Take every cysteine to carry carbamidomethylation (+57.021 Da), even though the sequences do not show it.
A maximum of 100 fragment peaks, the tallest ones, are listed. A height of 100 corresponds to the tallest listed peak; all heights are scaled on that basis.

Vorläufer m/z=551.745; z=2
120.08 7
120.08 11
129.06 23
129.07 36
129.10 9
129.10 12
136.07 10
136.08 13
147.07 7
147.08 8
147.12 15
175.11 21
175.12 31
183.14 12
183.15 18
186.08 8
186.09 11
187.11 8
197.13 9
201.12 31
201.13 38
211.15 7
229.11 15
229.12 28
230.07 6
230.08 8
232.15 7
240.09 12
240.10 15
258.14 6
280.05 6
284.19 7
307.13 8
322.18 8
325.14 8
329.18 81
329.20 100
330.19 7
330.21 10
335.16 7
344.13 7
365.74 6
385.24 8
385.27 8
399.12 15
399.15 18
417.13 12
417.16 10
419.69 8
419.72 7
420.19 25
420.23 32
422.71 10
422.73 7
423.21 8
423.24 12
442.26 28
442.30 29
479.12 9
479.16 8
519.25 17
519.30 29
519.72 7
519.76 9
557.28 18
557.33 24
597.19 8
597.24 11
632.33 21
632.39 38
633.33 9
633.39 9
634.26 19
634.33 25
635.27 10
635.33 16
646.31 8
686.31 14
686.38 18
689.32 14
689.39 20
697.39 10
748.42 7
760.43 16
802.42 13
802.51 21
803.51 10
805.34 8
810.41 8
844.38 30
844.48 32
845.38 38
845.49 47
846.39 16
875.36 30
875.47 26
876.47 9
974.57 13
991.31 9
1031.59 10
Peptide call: (-17.03)-QASM(+15.99)EDIPGR, probability 90%
Calculated mass: 1101.4761 Da; Share of listed intensity explained: 16%; Protein match: Latexin (LXN, Q9BS40); Location: 39-48
Fragment assignments:
175.12  y(1)
232.15  y(2)
329.20  y(3)
442.30  y(4)
557.33  y(5)
686.38  y(6)
991.31  y(9)
183.15  b(2)
417.13  b(4)
399.15  b(4)-H2O

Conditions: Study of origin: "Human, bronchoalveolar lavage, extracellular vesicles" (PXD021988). The sample analysed here came from Homo sapiens. Sample conditions: material: bronchoalveolar lavage fluid; extract: large extracellular vesicles; clinical group: non-lung cancer control. Digestion of the proteins employed trypsin. Instrument of acquisition: Orbitrap Fusion Lumos. Fragments were measured at unit resolution, so match them within 0.5 m/z.